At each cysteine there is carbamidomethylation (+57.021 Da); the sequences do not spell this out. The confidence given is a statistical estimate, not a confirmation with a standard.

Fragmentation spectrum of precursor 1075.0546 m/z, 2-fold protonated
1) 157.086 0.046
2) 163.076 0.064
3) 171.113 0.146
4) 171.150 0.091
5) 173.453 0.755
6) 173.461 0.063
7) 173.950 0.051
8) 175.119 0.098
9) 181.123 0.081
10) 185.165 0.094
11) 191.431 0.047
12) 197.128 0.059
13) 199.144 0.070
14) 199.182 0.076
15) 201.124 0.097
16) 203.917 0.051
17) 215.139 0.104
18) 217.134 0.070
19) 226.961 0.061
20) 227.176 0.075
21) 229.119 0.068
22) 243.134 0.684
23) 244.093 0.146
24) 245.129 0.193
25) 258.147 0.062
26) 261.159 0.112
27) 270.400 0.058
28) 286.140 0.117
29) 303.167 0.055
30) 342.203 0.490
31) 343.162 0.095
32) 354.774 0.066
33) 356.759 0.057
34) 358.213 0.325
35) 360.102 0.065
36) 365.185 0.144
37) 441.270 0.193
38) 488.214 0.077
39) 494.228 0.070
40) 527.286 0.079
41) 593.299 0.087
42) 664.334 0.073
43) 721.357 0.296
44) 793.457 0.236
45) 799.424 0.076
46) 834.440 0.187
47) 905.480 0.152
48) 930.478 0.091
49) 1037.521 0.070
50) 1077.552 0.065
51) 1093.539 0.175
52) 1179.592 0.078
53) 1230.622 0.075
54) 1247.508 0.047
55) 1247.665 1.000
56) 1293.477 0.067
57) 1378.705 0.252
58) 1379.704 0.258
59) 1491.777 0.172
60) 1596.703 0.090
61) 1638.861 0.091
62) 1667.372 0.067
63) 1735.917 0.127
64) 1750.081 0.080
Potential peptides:
- AVDQPFLMPIEDVFTITGR [high]
PTMs: none
Chemical formula: C98H153N23O29S
Calculated monoisotopic mass: 2148.0925 Da
Cleavages seen: 10 of 18
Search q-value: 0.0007
Protein: Elongation factor Tu (tuf, Q8R603)
Taxon: Fusobacterium nucleatum
Neutral mass: 2148.095 Da
Residues the ladder does not order: A1-V2, P9-I10, E11-D12, V13-G18
What each peak is: 175.119 -> y1 | 793.457 -> y7 | 1037.521 -> y9 | 1247.665 -> y11 | 1378.705 -> y12 | 1491.777 -> y13 | 1638.861 -> y14 | 1735.917 -> y15 | 171.113 -> b2 | 286.140 -> b3 | 494.228 -> b5-NH3 | 258.147 -> a3 | 343.162 -> int. VDQ | 358.213 -> int. PFL | 488.214 -> int. DQPF | 1379.704 -> y12 13C

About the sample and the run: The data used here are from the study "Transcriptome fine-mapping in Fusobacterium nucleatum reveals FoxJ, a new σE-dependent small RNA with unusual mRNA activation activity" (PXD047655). The sample is from Fusobacterium nucleatum subsp. nucleatum ATCC 23726. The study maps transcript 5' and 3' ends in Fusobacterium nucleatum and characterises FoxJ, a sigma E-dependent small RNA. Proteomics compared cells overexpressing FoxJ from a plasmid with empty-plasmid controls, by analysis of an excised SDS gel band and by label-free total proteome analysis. Conditions of this sample: strain: ATCC 23726; material: cells; genome: NZ_CP028109.1. Digestion enzyme: trypsin. The instrument was Orbitrap Fusion, and the fragmentation method was HCD.